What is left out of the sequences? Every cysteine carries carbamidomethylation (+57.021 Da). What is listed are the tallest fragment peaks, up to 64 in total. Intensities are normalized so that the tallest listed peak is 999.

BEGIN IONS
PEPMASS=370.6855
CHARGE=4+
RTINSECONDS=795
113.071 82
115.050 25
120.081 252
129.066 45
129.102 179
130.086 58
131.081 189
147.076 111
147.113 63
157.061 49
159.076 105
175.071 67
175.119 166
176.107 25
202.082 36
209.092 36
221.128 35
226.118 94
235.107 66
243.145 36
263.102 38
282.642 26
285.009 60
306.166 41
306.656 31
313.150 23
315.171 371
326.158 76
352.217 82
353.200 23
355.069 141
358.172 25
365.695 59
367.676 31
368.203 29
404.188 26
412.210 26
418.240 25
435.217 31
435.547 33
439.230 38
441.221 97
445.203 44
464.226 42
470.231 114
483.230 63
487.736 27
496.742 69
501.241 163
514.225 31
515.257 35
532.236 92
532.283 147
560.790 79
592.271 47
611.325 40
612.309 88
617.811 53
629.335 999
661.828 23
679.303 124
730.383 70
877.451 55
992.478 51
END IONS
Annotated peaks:
y(1) +K	147.113
y(3) +RD	418.240
y(4) +N	532.283
y(5) +P	629.335
y(5) 2+	315.171
y(6) +T	730.383
y(6) 2+	365.695
y(7) +F	877.451
y(7) 2+	439.230
y(8) +D	992.478
y(8) 2+	496.742
y(9) 2+ +K	560.790
y(10) 2+ +N	617.811
y(10) 3+	412.210
y(11) 3+ +S	441.221
y(12) 3+ +S	470.231
b(2) +AS	159.076
y(1)-H2O	129.102
y(1)-NH3	130.086
y(4)-NH3	515.257
y(5)-H2O	611.325
y(5)-NH3	612.309
y(5)-H2O 2+	306.166
y(5)-NH3 2+	306.656
y(8)-H2O 2+	487.736
a(2)	131.081
int SS-CO	147.076
int SS-H2O	157.061
int SS	175.071
int SN	202.082
int DF-CO	235.107
int NK	243.145
int DF	263.102
int TPN	313.150
int NKD	358.172
int PNR	368.203
int SNKD	445.203
int PNRD	483.230
imm(F)	120.081
Plausible peptides:
#1 ASSNKDFTPNRDK	secure, 99%
Mass error: +1.0 ppm
Explained intensity: 72%
Source protein: E3 ubiquitin-protein ligase RBBP6 (RBBP6, Q7Z6E9)
Position in protein: 1461-1473
Neutral mass: 1478.713 Da
Order not fixed by the main ion series: R11-D12

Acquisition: organism=Homo sapiens. The sample: strain: HEK293T; material: cells. The sample was digested using trypsin. Ions fragmented via HCD.